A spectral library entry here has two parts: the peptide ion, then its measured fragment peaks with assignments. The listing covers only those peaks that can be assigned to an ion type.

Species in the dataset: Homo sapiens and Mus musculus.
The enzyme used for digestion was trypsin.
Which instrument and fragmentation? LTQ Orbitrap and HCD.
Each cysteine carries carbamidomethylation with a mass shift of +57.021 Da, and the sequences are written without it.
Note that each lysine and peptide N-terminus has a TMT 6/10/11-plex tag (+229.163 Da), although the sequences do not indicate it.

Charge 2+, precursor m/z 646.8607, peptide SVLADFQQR
715.419  999 b5
578.304  855 y4
175.119  367 y1
230.170  357 tag ion
529.355  288 b3
317.202  280 b1
416.271  271 b2
120.081  228 Imm-F
600.392  182 b4
877.451  155 y7
862.486  150 b6
286.151  145 y2-NH3
976.520  124 y8
388.276  121 a2
764.368  107 y6
158.092  96 y1-NH3
289.207  92 a1
990.545  84 b7
276.134  83 int(FQ)
834.492  67 a6
693.330  61 y5
303.177  56 y2
561.277  51 y4-NH3
300.155  50 int(LAD)
501.360  43 a3
414.209  41 y3-NH3
431.236  41 y3
235.107  40 int(DF-CO)
962.550  36 a7
112.087  31 Imm-R-NH3
257.124  28 int(QQ)
676.303  26 y5-NH3
263.102  25 int(DF)
398.260  23 b2-H2O
572.396  21 a4
637.856  21 prec-H2O²⁺
404.192  20 int(FQQ)
213.159  19 int(VL)
697.409  18 b5-H2O
462.198  18 int(ADFQ)
187.071  17 int(AD)
399.224  16 int(VLAD)
391.160  15 int(DFQ)
185.165  15 int(VL-CO)
Certainty: almost certain

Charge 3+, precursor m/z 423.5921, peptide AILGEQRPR
414.291  999 b2
301.207  967 b1
272.171  520 y2
725.367  461 y6-NH3
175.119  411 y1
230.170  396 tag ion
278.669  321 y4²⁺
386.296  287 a2
584.396  283 b4
255.145  256 y2-NH3
838.451  242 y7-NH3
527.375  222 b3
539.304  220 y4-NH3
273.212  215 a1
742.394  135 y6
855.477  107 y7
713.438  104 b5
428.243  103 y7²⁺
112.087  99 Imm-R-NH3
484.785  97 y8²⁺
270.156  94 y4-NH3²⁺
411.246  89 y3-NH3
685.443  88 a5
556.327  78 y4
668.346  74 y5-NH3
158.092  74 y1-NH3
471.230  64 int(GEQR)
254.161  63 y2-H2O
187.071  61 int(GE)
951.535  49 y8-NH3
285.167  48 int(QR)
499.380  39 a3
371.701  39 y6²⁺
159.076  38 int(GE-CO)
157.108  32 y1-H2O
315.130  32 int(GEQ)
Certainty: almost certain